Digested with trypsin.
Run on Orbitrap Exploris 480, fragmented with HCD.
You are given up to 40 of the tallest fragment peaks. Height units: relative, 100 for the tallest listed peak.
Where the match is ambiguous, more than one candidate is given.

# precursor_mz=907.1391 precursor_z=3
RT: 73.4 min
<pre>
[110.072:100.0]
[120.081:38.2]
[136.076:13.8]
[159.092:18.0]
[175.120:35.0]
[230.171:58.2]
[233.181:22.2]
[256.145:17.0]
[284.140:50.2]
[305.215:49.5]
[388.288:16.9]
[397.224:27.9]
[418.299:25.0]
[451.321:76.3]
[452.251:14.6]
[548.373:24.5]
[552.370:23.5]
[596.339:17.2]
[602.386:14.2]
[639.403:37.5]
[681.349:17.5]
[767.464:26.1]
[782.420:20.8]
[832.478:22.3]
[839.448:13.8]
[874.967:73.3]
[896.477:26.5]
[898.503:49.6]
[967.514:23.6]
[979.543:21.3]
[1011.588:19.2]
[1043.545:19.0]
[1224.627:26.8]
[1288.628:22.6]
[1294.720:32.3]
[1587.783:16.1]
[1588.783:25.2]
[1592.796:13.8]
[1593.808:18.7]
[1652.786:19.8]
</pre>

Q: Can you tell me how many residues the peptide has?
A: Residues: 17.

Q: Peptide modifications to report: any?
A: Yes. Reportable: a TMTpro tag on the N-terminus, oxidation on M1 and a TMTpro tag on K17.

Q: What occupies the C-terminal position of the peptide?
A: Lysine, i.e. K.

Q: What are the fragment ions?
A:
451.321 y1 +K(+304.21)
552.370 y2 +T
639.403 y3 +S
767.464 y4 +Q
898.503 y5 +M
1011.588 y6 +I
1294.720 y8 +PW
452.251 b1 +(+304.21)-M(+15.99)
896.477 b5
1043.545 b6 +F
1288.628 b8 +MN
602.386 b3-CH4SO
832.478 b5-CH4SO
979.543 b6-CH4SO
1224.627 b8-CH4SO
256.145 internal-PW-CO
284.140 internal-PW
397.224 internal-PWI
110.072 Imm-H
120.081 Imm-F
159.092 Imm-W
305.215 cleaved tag

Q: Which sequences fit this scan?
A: (+304.21)-M(+15.99)TITEFMNHPWIMQSTK(+304.21) (confidence 0.99)

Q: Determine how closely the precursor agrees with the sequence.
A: Against the calculated m/z of 907.1349, the error is +4.6 ppm.

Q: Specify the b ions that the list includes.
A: b1, b5, b6 and b8.

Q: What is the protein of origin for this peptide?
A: MAP kinase-activated protein kinase 2 (Mapkapk2, P49138), residues 300 to 316.

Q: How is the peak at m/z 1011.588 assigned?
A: m/z 1011.588 is y6: the last 6 residues (IMQSTK), charge 1+.